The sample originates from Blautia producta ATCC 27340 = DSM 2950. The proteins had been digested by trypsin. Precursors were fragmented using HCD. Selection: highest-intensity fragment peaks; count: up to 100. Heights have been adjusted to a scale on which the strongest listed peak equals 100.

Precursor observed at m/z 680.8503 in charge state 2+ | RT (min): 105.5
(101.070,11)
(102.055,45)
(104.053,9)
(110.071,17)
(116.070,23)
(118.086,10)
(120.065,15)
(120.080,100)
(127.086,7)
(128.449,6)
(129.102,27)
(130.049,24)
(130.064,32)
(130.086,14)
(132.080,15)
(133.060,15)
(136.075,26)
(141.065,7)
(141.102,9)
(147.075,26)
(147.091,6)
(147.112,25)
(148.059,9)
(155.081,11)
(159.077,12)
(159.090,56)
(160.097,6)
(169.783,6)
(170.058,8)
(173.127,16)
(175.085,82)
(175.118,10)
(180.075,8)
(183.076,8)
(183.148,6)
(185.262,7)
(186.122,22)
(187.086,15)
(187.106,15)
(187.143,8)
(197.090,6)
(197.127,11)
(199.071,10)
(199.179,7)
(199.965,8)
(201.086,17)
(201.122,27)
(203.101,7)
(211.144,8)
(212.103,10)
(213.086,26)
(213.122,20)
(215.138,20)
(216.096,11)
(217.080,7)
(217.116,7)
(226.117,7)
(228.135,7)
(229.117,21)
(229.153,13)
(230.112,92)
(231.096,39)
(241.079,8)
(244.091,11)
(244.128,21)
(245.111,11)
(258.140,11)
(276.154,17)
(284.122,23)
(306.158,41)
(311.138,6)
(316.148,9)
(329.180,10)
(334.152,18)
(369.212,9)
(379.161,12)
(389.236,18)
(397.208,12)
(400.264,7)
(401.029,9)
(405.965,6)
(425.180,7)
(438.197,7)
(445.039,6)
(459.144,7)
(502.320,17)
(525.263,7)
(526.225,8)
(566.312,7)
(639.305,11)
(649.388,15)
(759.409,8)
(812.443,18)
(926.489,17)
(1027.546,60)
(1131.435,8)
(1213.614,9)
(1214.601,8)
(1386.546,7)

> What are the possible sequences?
{"FWTNYFLIEK": "99%"}

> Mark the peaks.
  147.112 y1 +K
  276.154 y2 +E
  389.236 y3 +I
  502.320 y4 +L
  649.388 y5 +F
  812.443 y6 +Y
  926.489 y7 +N
  1027.546 y8 +T
  1213.614 y9 +W
  334.152 b2 +FW
  129.102 y1-H2O
  130.086 y1-NH3
  258.140 y2-H2O
  306.158 a2
  379.161 int. TNY
  425.180 int. NYF
  526.225 int. TNYF
  102.055 immonium E
  120.080 immonium F
  136.075 immonium Y
  159.090 immonium W

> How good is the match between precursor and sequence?
Referenced to the computed m/z of 680.8504, the error is -0.2 ppm.

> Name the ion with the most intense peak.
m/z 120.080 is due to immonium F, that is, the immonium ion of phenylalanine.

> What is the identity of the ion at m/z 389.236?
Peak at m/z 389.236, assigned y3: the last 3 residues (IEK), charge 1+.

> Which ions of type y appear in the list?
y1, y2, y3, y4, y5, y6, y7, y8 and y9.